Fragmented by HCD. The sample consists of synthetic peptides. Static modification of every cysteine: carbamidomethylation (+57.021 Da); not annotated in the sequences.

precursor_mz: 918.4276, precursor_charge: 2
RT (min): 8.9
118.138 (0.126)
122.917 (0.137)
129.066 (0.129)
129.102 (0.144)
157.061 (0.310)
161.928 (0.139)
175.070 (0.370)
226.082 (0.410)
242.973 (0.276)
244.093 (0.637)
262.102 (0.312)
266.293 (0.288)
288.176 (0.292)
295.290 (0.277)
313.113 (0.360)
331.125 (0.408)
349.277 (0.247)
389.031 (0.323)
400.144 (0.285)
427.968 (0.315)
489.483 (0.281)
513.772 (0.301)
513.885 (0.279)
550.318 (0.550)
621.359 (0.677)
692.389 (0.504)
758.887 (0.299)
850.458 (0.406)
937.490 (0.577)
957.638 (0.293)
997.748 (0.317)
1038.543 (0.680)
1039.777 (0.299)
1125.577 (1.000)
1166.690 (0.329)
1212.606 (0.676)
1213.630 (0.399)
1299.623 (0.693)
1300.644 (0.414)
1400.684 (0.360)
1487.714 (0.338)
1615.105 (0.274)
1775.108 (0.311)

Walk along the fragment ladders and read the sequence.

For precursor m/z 918.4276 and charge 2+: neutral mass 1834.841 Da.

y series, C-terminal residue first, counted from water plus a proton (19.018):
y? 550.318: +531.300 = a gap, left open
y? 621.359: +71.041 = A
y? 692.389: +71.030 = A
y? 850.458: +158.069 = perhaps A + S, or G + T (order unknown)
y? 937.490: +87.032 = S
y? 1038.543: +101.053 = T
y? 1125.577: +87.034 = S
y? 1212.606: +87.029 = S
y? 1299.623: +87.017 = S
y? 1400.684: +101.061 = T
y? 1487.714: +87.030 = S
Remainder from the last y ion to MH+: 348.13 = a gap, left open

b-ion series, N-terminus onward, starting at 1.007 (a proton):
b2 175.070: +174.063 = maybe S + S
b3 262.102: +87.032 = S

Across the two ladders, b 262.102 to the complement of y 1487.714: 87.04 = S

Sequence with mass gaps: (174.063 Da)SSSTSSSTS(158.069 Da)AA(531.300 Da).

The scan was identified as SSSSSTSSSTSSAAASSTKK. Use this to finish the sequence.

174.063: SS, 174.064 by calculation
158.069: SA, 158.069 by calculation
531.300: SSTKK, 531.302 by calculation
The whole peptide comes to 1834.839 Da, against 1834.841 measured.

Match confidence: very high, 99%
Fragment matches: {"1125.58": "y12", "1299.62": "y14", "1038.54": "y11", "621.36": "y6", "1212.61": "y13", "244.09": "b3-H2O", "937.49": "y10", "550.32": "y5", "692.39": "y7", "331.13": "b4-H2O", "850.46": "y9", "175.07": "b2", "1400.68": "y15", "1487.71": "y16", "262.10": "b3", "157.06": "b2-H2O", "129.10": "y1-H2O"}